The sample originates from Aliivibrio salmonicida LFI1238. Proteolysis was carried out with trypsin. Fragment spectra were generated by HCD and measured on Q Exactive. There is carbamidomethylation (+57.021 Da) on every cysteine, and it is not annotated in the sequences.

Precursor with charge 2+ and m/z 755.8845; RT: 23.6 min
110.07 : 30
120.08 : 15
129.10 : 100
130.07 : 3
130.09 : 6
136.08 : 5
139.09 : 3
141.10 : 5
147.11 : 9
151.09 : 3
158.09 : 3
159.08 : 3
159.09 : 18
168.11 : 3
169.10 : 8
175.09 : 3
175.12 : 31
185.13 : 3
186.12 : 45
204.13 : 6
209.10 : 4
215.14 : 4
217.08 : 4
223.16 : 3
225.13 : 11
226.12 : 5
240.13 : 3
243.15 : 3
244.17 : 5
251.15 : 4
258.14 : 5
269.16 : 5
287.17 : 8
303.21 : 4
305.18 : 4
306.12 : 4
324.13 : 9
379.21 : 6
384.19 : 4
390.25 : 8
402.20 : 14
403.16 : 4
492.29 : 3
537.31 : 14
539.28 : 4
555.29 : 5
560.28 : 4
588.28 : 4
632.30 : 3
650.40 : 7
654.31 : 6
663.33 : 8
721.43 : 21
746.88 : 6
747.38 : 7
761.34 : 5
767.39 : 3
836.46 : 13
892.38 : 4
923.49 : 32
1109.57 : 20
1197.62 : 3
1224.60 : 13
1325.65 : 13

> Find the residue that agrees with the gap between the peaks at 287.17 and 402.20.
Peak-to-peak difference 115.03; matches aspartate (D), residue mass 115.03.

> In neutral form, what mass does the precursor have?
1509.754 Da; that is (m/z − 1.00728) times 2.

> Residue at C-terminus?
Arginine, symbol R.

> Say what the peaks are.
175.12: y1; 303.21: y2; 390.25: y3; 537.31: y4; 650.40: y5; 721.43: y6; 836.46: y7; 923.49: y8; 1109.57: y9; 555.29: y9²⁺; 1224.60: y10; 1325.65: y11; 663.33: y11²⁺; 186.12: b2; 287.17: b3; 402.20: b4; 588.28: b5; 158.09: y1-NH3; 168.11: b2-H2O; 169.10: b2-NH3; 269.16: b3-H2O; 384.19: b4-H2O; 560.28: a5; 746.88: parent-H2O²⁺; 747.38: parent-NH3²⁺; 185.13: AI internal; 217.08: TD internal; 403.16: TDW internal; 120.08: imm(F); 159.09: imm(W)

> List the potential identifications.
GKTDWSDAIFSKR (prob. 99%)

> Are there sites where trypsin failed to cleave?
After K2 and K12; 2 in total.

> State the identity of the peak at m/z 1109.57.
Peak at m/z 1109.57, assigned y9: the last 9 residues (WSDAIFSKR), charge 1+.